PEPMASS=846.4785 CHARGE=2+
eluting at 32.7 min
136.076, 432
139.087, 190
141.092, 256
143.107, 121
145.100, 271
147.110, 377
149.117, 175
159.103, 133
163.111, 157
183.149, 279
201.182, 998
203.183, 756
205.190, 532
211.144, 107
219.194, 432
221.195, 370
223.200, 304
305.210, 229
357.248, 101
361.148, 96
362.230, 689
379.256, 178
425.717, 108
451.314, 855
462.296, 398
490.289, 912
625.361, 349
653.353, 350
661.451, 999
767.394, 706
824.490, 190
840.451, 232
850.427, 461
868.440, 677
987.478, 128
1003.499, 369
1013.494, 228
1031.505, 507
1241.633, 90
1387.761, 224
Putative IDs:
- (+304.21)-GQYNTYPIK(+304.21), probability 99%
Modifications: an iTRAQ 8-plex tag on the N-terminus and an iTRAQ 8-plex tag on K9
Molecular formula: C64[13C]14H122N18[15N]2O21
Matched intensity: 57%
Backbone bonds with an ion: 7 of 8
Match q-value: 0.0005
Species: Capra hircus
Peak annotations:
| m/z | ion |
|---|---|
| 136.076 | Imm-Y |
| 183.149 | int PI-CO |
| 211.144 | int PI |
| 305.210 | cleaved tag |
| 362.230 | b1 |
| 451.314 | y1 |
| 462.296 | a2 |
| 490.289 | b2 |
| 625.361 | a3 |
| 653.353 | b3 |
| 661.451 | y3 |
| 767.394 | b4 |
| 840.451 | a5 |
| 850.427 | b5-H2O |
| 868.440 | b5 |
| 1013.494 | b6-H2O |
| 1031.505 | b6 |
| 1241.633 | b8 |

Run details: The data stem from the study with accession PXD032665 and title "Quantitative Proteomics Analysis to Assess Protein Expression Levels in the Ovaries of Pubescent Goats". Species of origin: Capra hircus. Conditions of this sample: strain: Anhui white goat; material: ovary; itraq mix: prepubertal and pubertal ovaries. Proteins were subjected to digestion with trypsin. The instrument used was Q Exactive HF.